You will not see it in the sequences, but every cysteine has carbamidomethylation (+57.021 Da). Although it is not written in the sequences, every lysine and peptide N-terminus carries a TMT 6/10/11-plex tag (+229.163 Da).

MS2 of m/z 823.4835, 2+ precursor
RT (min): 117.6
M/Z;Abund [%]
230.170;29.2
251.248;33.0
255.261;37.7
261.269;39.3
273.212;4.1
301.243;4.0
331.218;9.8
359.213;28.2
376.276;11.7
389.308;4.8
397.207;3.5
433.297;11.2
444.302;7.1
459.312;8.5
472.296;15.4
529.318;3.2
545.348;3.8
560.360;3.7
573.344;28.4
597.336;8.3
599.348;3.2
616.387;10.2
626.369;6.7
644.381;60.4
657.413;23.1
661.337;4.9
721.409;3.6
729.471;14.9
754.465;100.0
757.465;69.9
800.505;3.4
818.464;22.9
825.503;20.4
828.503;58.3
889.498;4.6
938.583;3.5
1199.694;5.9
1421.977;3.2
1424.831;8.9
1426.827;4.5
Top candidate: EITALAPPTM(+15.99)K
Reliability: 0.99
Modifications: oxidation on M10
Calculated mass: 1644.9526 Da
Precursor error: -0.1 ppm
Matched intensity: 75%
Backbone bonds with an ion: 8 of 10
Measured neutral mass: 1644.952 Da
Labelled peaks: 376.276 -> y1, 721.409 -> y4, 818.464 -> y5, 889.498 -> y6, 359.213 -> b1, 472.296 -> b2, 573.344 -> b3, 644.381 -> b4, 757.465 -> b5, 828.503 -> b6, 459.312 -> y2-CH4SO, 560.360 -> y3-CH4SO, 657.413 -> y4-CH4SO, 754.465 -> y5-CH4SO, 825.503 -> y6-CH4SO, 938.583 -> y7-CH4SO, 626.369 -> b4-H2O, 331.218 -> a1, 444.302 -> a2, 545.348 -> a3, 616.387 -> a4, 729.471 -> a5, 800.505 -> a6, 230.170 -> intact tag

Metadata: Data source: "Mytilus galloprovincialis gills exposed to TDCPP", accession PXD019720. In terms of species, the sample is from Mytilus galloprovincialis. Cleaved with trypsin. Instrument | LTQ Orbitrap Elite.